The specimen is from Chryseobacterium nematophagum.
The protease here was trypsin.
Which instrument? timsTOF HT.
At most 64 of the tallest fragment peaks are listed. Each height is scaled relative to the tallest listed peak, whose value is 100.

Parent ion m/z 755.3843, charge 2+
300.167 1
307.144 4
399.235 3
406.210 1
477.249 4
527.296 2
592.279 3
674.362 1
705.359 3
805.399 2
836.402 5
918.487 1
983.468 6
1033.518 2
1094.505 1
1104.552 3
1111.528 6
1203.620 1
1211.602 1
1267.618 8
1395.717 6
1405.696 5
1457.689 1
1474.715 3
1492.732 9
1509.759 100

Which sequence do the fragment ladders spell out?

Precursor m/z 755.3843, charge 2+, neutral mass 1508.754 Da.

For the y series, read from the C-terminus and start from water plus a proton (19.018):
y2 307.144: +288.126 = a gap that may be C(+57.02) + K (this step gives no order)
y3 406.210: +99.066 = V
y4 477.249: +71.039 = A
y5 592.279: +115.030 = D
y6 705.359: +113.080 = L/I
y7 836.402: +131.043 = M
y8 983.468: +147.066 = F
y9 1111.528: +128.060 = Q
y 1267.618: +156.090 = a gap that may be R, or G + V (this step gives no order)
y 1395.717: +128.099 = K
Taking the last y ion from MH+ leaves 114.04 = N

We read the b series from the N-terminus, starting from a proton (1.007):
b 300.167: +299.160 = a gap that may be L/I + W (this step gives no order)
b 399.235: +99.068 = V
b 527.296: +128.061 = Q
b 674.362: +147.066 = F
b 805.399: +131.037 = M
b 918.487: +113.088 = L/I
b 1033.518: +115.031 = D
b 1104.552: +71.034 = A
b 1203.620: +99.068 = V
MH+ minus water minus the last b ion: 288.13 = a gap that may be C(+57.02) + K (this step gives no order)

The complement of y 1267.618 lies 57.02 from b 300.167: G

Putting the steps together: NKGVQFMLDAV[288.126]. This is not a full sequence. Read L as L or I.

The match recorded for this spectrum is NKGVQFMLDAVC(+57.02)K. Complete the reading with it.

288.126 Da is C(+57.02)K, whose residues add up to 288.126.
The whole peptide comes to 1508.748 Da, against 1508.754 measured.

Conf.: high, 99%
Annotated peaks:
y2	307.144
y3	406.210
y4	477.249
y5	592.279
y6	705.359
y7	836.402
y8	983.468
y9	1111.528
y11	1267.618
y12	1395.717
b3	300.167
b4	399.235
b5	527.296
b6	674.362
b7	805.399
b8	918.487
b9	1033.518
b10	1104.552
b11	1203.620
y9-NH3	1094.505
precursor	1509.759